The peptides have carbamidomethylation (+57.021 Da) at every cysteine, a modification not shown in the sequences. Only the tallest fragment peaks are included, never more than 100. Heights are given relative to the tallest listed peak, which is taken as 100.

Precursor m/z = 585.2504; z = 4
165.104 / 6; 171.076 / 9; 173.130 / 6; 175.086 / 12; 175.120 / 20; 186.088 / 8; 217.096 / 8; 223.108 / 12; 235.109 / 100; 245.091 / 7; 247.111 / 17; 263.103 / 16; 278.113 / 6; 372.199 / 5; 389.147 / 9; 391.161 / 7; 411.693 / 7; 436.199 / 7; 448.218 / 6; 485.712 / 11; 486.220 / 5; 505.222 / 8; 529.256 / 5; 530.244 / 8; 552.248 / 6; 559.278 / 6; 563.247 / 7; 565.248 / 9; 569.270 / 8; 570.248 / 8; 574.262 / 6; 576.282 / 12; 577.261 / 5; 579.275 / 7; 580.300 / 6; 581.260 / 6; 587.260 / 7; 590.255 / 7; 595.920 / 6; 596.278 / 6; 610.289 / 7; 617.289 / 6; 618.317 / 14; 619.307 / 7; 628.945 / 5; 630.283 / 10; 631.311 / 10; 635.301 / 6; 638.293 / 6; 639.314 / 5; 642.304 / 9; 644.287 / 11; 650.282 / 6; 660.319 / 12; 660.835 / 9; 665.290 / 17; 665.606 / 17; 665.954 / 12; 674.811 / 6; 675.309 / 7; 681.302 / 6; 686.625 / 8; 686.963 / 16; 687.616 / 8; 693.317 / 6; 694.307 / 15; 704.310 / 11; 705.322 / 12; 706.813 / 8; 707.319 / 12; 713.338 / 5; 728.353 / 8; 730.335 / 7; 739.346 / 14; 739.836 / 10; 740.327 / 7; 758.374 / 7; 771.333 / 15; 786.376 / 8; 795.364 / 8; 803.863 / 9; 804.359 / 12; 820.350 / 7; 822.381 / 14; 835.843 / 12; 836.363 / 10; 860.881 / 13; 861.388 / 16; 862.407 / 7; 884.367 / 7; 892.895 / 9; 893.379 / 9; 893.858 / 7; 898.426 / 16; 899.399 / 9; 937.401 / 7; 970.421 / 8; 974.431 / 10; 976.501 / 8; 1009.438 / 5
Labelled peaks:
175.12: y1 +R
436.20: y3 +M[Oxidation]N
565.25: y4 +E
822.38: y6 +KE
411.69: y6++
937.40: y7 +D
706.81: y11++
771.33: y12++ +E
263.10: b2 +DF
391.16: b3 +Q
372.20: y3-CH4SO
630.28: y5-CH4SO
804.36: y6-H2O
674.81: y11-CH4SO++
884.37: y14-NH3++
245.09: b2-H2O
235.11: a2
675.31: y11-CH4SO++ isotope
707.32: y11++ isotope
Hits:
  DFQYNEEEM[Oxidation]KADKEEM[Oxidation]NR, secure
Modifications: oxidation on M9 and oxidation on M16; Chemical formula: C95H144N26O39S2; Theoretical neutral mass: 2336.9525 Da; Mass error: +8.5 ppm; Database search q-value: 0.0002; Protein: V-type proton ATPase subunit C 1 (ATP6V1C1, P21283); Location: 250-267; Species: Homo sapiens

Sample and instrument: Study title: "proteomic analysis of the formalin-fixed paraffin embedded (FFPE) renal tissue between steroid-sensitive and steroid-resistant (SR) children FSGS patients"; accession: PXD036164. Species sampled: Homo sapiens. Experimental condition: material: kidney biopsy, formalin-fixed paraffin-embedded; clinical group: focal segmental glomerulosclerosis (children). Digestion of the proteins employed trypsin. Recorded with HCD fragmentation (instrument: Q Exactive HF).